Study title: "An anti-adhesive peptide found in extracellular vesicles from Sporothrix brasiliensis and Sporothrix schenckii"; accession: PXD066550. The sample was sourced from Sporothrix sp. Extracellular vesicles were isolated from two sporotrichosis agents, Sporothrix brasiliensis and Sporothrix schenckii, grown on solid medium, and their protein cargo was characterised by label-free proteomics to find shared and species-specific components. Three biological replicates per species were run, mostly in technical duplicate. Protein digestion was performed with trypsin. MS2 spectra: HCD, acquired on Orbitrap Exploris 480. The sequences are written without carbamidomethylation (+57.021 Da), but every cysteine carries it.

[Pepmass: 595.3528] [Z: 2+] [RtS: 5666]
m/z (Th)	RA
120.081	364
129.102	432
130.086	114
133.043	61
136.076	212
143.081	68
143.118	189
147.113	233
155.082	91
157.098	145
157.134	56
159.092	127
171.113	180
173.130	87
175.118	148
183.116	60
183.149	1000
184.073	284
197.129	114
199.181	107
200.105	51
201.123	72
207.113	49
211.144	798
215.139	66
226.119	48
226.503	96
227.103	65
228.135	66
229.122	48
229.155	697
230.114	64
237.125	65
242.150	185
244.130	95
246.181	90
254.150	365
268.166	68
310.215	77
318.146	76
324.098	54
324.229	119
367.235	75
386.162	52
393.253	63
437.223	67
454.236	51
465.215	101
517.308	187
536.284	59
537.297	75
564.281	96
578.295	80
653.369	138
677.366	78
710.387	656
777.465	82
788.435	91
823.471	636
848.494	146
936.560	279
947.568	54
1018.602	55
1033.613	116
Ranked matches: {"[Carbamyl]-IPIIGPYFVK": "medium"}
Measured neutral mass: 1188.691 Da
Explained peaks: Imm-F at 120.081, a1+ at 129.102, y1-NH3+ at 130.086, Imm-Y at 136.076, int(IG-CO) at 143.118, y1+ at 147.113, int(GP) at 155.082, b1+ at 157.098, int(IG) at 171.113, int(PI-CO) at 183.149, int(PI) at 211.144, y2-NH3+ at 229.155, y2+ at 246.181, b2+ at 254.150, int(IGP) at 268.166, int(GPY) at 318.146, int(PII) at 324.229, b3+ at 367.235, y3+ at 393.253, int(GPYF) at 465.215, y9++ at 517.308, y5+ at 653.369, y6+ at 710.387, y7+ at 823.471, y8+ at 936.560, y9+ at 1033.613